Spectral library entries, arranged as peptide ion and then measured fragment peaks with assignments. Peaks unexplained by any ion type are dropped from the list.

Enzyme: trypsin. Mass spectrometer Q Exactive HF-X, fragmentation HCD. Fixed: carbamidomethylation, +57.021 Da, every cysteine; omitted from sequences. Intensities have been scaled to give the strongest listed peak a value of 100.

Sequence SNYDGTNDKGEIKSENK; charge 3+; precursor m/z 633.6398
129.104 30 (y1-H2O)
130.089 5 (y1-NH3)
136.077 34 (immonium Y)
147.115 10 (y1)
174.090 11 (a2)
184.074 3 (b2-H2O)
185.058 21 (b2-NH3)
202.085 100 (b2)
244.132 4 (y2-NH3)
251.106 3 (int. YD-CO)
261.159 21 (y2)
279.102 6 (int. YD)
348.125 6 (b3-NH3)
359.715 7 (y6(2+))
365.150 8 (b3)
390.202 3 (y3)
452.744 3 (y8(2+))
463.151 9 (b4-NH3)
477.237 18 (y4)
516.794 17 (y9(2+))
565.303 3 (y10-H2O(2+))
565.795 4 (y10-NH3(2+))
574.309 37 (y10(2+))
605.335 11 (y5)
622.815 4 (y11-NH3(2+))
673.340 3 (y12-NH3(2+))
701.853 15 (y13-NH3(2+))
718.418 7 (y6)
759.368 17 (y14-NH3(2+))
840.900 13 (y15-NH3(2+))
847.457 4 (y7)
887.459 4 (y8-NH3)
904.487 15 (y8)
1032.568 7 (y9)
1147.618 8 (y10)
Confidence in the match: near certain, 99%

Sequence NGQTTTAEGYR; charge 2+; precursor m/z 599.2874
101.072 23 (immonium Q)
136.077 8 (immonium Y)
172.074 26 (b2)
175.121 16 (y1)
186.090 10 (int. GQ)
282.123 8 (b3-H2O)
283.108 24 (b3-NH3)
300.135 40 (b3)
395.208 28 (y3)
401.182 12 (b4)
504.746 8 (y9-H2O(2+))
524.254 26 (y4)
595.293 35 (y5)
696.341 42 (y6)
797.390 76 (y7)
898.438 100 (y8)
Confidence in the match: near certain, 99%

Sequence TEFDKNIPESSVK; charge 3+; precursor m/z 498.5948
102.057 6 (immonium E)
120.083 15 (immonium F)
129.104 40 (y1-H2O)
130.088 12 (y1-NH3)
147.115 22 (y1)
203.105 58 (a2)
227.106 7 (int. PE)
231.100 39 (b2)
244.132 7 (int. DK)
246.185 5 (y2)
314.139 5 (int. PES)
323.678 28 (y6(2+))
333.219 4 (y3)
391.203 6 (int. FDK)
401.172 6 (int. PESS)
420.251 17 (y4)
454.235 5 (int. NIPE)
501.295 8 (y9(2+))
505.246 10 (int. FDKN)
549.294 12 (y5)
621.297 7 (b5)
628.342 4 (y6-H2O)
632.341 16 (y11(2+))
646.349 100 (y6)
687.853 4 (y12-H2O(2+))
717.332 9 (b6-H2O)
718.320 6 (b6-NH3)
735.341 29 (b6)
759.433 7 (y7)
848.421 4 (b7)
873.477 10 (y8)
Confidence in the match: near certain, 99%

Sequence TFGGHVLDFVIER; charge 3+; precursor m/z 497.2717
110.073 18 (immonium H)
120.083 41 (immonium F)
175.122 17 (y1)
195.091 3 (int. GH)
209.144 2 (int. HV-CO)
221.131 100 (a2)
237.137 5 (int. HV)
249.127 11 (b2)
252.112 40 (int. GGH)
287.138 2 (y2-NH3)
300.157 3 (b6(2+))
304.166 10 (y2)
351.182 19 (int. GGHV)
399.182 6 (int. FGGH)
400.224 3 (y3-NH3)
417.252 34 (y3)
472.237 3 (a5)
500.231 7 (b5)
516.320 19 (y4)
564.323 10 (y9(2+))
571.306 3 (a6)
599.300 4 (b6)
621.342 23 (y11(2+))
663.389 22 (y5)
694.879 12 (y12(2+))
778.418 28 (y6)
827.417 8 (b8)
891.505 44 (y7)
974.485 5 (b9)
990.575 23 (y8)
Confidence in the match: near certain, 99%